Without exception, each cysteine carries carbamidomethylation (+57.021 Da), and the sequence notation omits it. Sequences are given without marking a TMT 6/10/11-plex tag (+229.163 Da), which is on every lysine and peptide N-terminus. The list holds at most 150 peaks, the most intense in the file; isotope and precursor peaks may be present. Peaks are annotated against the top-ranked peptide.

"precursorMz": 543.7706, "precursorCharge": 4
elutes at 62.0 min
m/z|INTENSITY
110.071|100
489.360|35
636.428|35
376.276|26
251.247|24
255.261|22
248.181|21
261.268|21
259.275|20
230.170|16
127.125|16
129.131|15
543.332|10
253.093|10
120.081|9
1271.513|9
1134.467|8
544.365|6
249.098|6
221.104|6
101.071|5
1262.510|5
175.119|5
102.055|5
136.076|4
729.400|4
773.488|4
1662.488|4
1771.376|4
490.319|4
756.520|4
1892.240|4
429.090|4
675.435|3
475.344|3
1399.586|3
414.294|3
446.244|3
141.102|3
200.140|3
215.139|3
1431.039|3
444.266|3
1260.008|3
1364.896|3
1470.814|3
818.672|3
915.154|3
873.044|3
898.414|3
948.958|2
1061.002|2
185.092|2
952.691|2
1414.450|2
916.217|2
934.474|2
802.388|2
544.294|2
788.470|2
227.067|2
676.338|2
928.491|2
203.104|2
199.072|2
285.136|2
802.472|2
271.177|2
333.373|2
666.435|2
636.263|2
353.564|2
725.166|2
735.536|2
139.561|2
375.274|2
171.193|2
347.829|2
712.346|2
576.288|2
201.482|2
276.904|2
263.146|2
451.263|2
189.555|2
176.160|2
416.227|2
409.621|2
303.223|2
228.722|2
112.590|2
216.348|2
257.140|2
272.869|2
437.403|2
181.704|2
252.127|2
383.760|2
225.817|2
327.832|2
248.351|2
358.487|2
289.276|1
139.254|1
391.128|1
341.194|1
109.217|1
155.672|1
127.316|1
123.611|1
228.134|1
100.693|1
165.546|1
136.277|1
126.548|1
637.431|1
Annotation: 376.276 = y1; 489.360 = y2; 636.428 = y3; 773.488 = y4; 712.346 = b4; 898.414 = b6; 1271.513 = b9; 636.263 = b9(2+); 1399.586 = b10; 101.071 = imm(Q); 102.055 = imm(E); 110.071 = imm(H); 120.081 = imm(F); 230.170 = cleaved tag; 127.125 = reporter ion; 129.131 = reporter ion; 637.431 = y3 isotope
Call: HDTEEGEEDQHFLK, secure, 99%
Mods: only the fixed ones; Monoisotopic mass: 2171.0537 Da; Mass error: -0.2 ppm; Explained intensity: 45%; Backbone bonds with an ion: 7 of 13; Precursor neutral mass: 2171.053 Da; Residues whose order the peaks leave open: H1-E4, E5-G6, E7-D9

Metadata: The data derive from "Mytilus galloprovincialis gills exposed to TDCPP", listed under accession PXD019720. This sample is of Mytilus galloprovincialis origin. Recorded for this sample: run type: fraction series; material: gills; mixed conditions: control, solvent control (acetone) and TDCPP 10 µg/L at 7 and 28 days; extract: high pH reversed-phase peptide fraction; fraction: fraction 1. Proteins were subjected to digestion with trypsin. The mass spectrometer used for acquisition was LTQ Orbitrap Elite.